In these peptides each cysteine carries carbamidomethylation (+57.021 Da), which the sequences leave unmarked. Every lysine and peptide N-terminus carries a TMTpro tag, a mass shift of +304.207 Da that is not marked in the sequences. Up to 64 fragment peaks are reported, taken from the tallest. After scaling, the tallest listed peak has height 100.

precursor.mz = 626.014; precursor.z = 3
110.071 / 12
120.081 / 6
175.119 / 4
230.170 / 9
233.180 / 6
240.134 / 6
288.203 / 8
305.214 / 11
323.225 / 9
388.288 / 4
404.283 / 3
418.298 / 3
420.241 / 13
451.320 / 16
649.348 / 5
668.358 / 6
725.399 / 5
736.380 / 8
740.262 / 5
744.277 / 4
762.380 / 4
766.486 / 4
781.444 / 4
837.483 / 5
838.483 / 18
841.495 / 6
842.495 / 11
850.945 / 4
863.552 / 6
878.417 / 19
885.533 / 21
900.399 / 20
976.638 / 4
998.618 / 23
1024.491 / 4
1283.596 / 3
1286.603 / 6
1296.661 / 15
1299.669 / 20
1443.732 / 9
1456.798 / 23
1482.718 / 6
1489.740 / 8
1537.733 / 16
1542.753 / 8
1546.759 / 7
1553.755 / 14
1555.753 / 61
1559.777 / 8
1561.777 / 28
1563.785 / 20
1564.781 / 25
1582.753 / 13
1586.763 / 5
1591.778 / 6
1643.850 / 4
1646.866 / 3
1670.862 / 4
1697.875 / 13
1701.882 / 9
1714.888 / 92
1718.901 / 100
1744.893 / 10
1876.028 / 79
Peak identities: y1 +K (451.320), y5 (863.552), y6 +I (976.638), y11 (1456.798), b1 +D (420.241), b4 +AAS (649.348), b6 +ND[Cation:Na] (900.399), precursor (1876.028), cleaved tag (305.214)
Shortlist:
1. DAASNDIPTLTK + a sodium ion in place of a proton (+21.982 Da) (site open) - 40%
2. something else - 60%

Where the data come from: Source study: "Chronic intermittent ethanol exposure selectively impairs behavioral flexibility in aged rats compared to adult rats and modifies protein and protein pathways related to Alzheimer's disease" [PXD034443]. The sample analysed here came from Rattus norvegicus. The digestion used trypsin. MS used: Q Exactive HF.